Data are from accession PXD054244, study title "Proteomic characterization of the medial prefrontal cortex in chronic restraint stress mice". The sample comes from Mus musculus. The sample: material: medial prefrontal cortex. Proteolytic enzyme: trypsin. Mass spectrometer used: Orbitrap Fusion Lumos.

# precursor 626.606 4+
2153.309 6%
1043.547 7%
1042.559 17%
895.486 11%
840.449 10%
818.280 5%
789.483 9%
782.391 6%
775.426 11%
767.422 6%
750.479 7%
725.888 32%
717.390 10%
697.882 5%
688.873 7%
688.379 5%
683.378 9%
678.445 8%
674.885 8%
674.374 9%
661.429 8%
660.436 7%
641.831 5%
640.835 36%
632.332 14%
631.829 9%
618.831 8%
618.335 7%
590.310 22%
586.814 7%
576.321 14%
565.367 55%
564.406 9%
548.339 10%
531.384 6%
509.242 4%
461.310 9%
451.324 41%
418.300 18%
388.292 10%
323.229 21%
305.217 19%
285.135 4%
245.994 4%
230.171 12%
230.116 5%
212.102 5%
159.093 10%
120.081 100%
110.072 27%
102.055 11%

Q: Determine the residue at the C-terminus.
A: K, lysine.

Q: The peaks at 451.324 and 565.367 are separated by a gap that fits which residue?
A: Subtraction gives 114.043, which matches the residue mass of asparagine (N) (114.043).

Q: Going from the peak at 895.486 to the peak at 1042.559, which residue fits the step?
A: With a residue mass of 147.068, phenylalanine (F) matches the gap of 147.073.

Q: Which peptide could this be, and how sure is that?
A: (tmtpro)-FDSQLFHTIGVEFLNK(tmtpro)
Match probability: 0.99
Other possibilities: none in contention

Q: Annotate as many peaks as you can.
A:
- y1, 451.324
- y2, 565.367
- y3, 678.445
- b4, 782.391
- b5, 895.486
- b6, 1042.559
- b7 2+, 590.310
- b8 2+, 640.835
- b10 2+, 725.888
- b11 2+, 775.426
- y2-NH3, 548.339
- y3-H2O, 660.436
- y3-NH3, 661.429
- b8-H2O 2+, 631.829
- b8-NH3 2+, 632.332
- b9-H2O 2+, 688.379
- b9-NH3 2+, 688.873
- int FH, 285.135
- E immonium, 102.055
- H immonium, 110.072
- F immonium, 120.081
- tag ion, 305.217

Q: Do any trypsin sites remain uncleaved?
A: Missed sites: 0.

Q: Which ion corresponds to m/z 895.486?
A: The m/z 895.486 peak is b5, meaning the first 5 residues (FDSQL), charge 1+.